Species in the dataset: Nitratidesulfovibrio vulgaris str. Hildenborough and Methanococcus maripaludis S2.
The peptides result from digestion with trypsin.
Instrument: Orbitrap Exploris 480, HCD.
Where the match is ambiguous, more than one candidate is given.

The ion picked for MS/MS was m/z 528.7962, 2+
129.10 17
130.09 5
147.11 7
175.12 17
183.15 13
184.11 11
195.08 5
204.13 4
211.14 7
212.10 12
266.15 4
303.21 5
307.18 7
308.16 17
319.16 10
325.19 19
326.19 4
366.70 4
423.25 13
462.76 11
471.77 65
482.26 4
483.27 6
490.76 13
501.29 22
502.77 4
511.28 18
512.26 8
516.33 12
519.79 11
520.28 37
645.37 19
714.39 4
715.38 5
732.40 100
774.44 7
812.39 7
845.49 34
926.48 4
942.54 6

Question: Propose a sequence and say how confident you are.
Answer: {"NPLSENVKR": "secure"}

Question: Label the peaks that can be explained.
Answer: {"y1": 175.12, "PL-CO internal": 183.15, "a2": 184.11, "b2-NH3": 195.08, "PL internal": 211.14, "b2": 212.10, "y2": 303.21, "b3-H2O": 307.18, "b3-NH3": 308.16, "b3": 325.19, "y6++": 366.70, "y7++": 423.25, "y8-H2O++": 462.76, "y8++": 471.77, "y4": 516.33, "p-H2O++": 519.79, "p-NH3++": 520.28, "y5": 645.37, "y6-H2O": 714.39, "y6-NH3": 715.38, "y6": 732.40, "y7": 845.49, "y8": 942.54}

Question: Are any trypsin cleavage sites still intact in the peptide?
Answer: Total missed: 1 (after K8).

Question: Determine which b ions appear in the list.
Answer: b2 and b3.

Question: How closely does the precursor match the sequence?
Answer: Compared with the calculated m/z (528.7935), the error amounts to +5.2 ppm.

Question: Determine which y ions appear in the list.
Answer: y1, y2, y4, y5, y6, y7 and y8.